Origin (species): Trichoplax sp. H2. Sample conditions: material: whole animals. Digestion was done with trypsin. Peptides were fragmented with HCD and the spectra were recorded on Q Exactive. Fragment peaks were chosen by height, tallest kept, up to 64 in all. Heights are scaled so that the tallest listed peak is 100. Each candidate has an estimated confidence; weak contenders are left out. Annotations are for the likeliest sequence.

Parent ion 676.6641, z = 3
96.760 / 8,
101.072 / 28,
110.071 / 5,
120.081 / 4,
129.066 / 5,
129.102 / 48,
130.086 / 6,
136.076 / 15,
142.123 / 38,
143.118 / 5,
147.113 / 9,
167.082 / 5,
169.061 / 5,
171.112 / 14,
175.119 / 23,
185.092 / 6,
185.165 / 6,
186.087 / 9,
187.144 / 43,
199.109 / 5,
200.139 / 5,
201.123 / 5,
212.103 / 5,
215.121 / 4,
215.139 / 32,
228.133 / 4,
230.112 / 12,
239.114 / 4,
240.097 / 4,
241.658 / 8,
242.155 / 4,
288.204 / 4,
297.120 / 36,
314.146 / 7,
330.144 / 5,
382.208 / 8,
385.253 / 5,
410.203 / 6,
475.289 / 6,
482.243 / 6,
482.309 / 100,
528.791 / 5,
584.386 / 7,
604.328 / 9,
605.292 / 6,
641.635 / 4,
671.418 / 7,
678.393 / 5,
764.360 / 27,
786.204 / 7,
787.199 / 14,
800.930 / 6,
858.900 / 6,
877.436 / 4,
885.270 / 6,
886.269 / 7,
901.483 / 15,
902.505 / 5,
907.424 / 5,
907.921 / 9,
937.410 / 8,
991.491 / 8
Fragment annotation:
y1 147.113
y4 475.289
y5 604.328
y6 764.360
y7 877.436
y8 991.491
y10++ 605.292
y14++ 858.900
y15++ 907.424
b2 215.139
y1-H2O 129.102
y1-NH3 130.086
a2 187.144
imm. Y 136.076
y15++ M+1 907.921
Assignment: ITPSYKESMNIC(+57.02)ETNLK, 99%
Error: +0.1 ppm
Backbone bonds with an ion: 9 of 16
Order not shown by the fragments: I1-T2, S4-E7, S8-M9, T14-L16